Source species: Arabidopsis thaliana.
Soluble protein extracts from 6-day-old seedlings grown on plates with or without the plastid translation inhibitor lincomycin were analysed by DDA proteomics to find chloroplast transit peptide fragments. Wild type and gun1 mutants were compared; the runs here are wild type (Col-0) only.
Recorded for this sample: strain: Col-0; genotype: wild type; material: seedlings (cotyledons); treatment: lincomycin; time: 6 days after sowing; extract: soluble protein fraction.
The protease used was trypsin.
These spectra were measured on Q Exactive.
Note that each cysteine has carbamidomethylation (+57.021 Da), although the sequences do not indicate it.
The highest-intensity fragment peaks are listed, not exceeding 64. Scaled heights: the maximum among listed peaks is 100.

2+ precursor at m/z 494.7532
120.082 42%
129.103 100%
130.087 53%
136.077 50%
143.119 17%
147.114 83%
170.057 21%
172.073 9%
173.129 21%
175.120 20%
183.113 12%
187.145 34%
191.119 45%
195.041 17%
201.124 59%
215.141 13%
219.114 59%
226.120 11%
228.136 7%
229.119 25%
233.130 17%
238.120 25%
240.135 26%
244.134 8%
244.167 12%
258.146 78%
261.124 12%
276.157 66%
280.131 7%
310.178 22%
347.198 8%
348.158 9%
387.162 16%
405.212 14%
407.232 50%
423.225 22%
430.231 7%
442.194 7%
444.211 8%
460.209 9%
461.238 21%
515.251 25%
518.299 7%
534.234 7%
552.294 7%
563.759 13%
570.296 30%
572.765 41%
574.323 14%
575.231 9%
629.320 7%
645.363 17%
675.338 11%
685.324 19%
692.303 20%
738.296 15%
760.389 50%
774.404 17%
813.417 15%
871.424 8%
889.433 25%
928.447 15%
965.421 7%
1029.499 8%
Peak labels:
ion	m/z
y1+	147.114
y2+	276.157
y3+	347.198
y4+	461.238
y5+	574.323
y6+	645.363
y7+	760.389
y8+	889.433
b2+	229.119
y1-H2O+	129.103
y1-NH3+	130.087
y2-H2O+	258.146
y4-NH3+	444.211
y8-H2O+	871.424
a2+	201.124
Interpretation: VEDALNAT(fo)K
Posterior probability: 0.90
Formula: C41H69N11O17
Precursor error: +4.6 ppm
Cleavages seen: 8 of 8
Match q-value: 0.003